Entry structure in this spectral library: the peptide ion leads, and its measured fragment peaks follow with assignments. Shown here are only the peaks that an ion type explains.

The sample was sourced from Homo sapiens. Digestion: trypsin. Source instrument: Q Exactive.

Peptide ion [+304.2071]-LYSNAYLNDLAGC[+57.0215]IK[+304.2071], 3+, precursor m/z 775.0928
343.161; 0.20 <LND internal>,
391.196; 0.02 <YLN internal>,
414.197; 0.02 <NDLA internal>,
418.298; 0.09 <b1>,
451.318; 0.66 <y1>,
506.224; 0.09 <YLND internal>,
564.403; 0.40 <y2>,
581.361; 0.11 <b2>,
650.383; 0.02 <b3-H2O>,
668.393; 0.05 <b3>,
724.434; 0.19 <y3>,
763.440; 0.02 <y4-H2O>,
781.454; 0.94 <y4>,
825.480; 0.03 <a5>,
852.492; 0.45 <y5>,
853.473; 1.00 <b5>,
965.578; 0.07 <y6>,
988.542; 0.05 <a6>,
999.508; 0.07 <b6-NH3>,
1016.536; 0.82 <b6>,
1129.620; 0.25 <b7>,
1358.689; 0.16 <b9>
Estimated confidence: 0.99